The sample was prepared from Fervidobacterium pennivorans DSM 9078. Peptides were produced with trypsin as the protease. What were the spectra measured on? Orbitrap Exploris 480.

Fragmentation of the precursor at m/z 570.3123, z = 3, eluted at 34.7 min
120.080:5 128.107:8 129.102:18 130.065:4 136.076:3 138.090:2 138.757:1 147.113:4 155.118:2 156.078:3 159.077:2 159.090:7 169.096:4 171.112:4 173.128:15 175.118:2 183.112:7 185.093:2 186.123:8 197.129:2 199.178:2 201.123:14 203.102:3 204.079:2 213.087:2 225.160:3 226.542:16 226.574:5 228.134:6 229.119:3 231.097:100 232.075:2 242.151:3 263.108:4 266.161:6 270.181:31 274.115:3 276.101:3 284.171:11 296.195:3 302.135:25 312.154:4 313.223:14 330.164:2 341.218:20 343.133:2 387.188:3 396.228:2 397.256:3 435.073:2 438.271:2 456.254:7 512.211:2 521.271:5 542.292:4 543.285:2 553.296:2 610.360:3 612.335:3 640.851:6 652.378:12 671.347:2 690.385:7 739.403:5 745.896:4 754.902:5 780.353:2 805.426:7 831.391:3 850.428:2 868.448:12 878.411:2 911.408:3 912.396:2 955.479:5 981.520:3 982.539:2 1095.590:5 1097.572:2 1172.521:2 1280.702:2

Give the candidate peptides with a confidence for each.
VTEVGKNIEENVIHK
Probability: 99%

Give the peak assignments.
{"y1": 147.11, "y2": 284.17, "y3": 397.26, "y5": 610.36, "y6": 739.40, "y7": 868.45, "y8": 981.52, "y9": 1095.59, "y10++": 612.34, "y11": 1280.70, "y11++": 640.85, "y12++": 690.39, "y13++": 754.90, "y14++": 805.43, "b2": 201.12, "b3": 330.16, "y1-H2O": 129.10, "y2-H2O": 266.16, "y7-H2O": 850.43, "y13-H2O++": 745.90, "b2-H2O": 183.11, "b3-H2O": 312.15, "a2": 173.13, "internal TEVG": 387.19}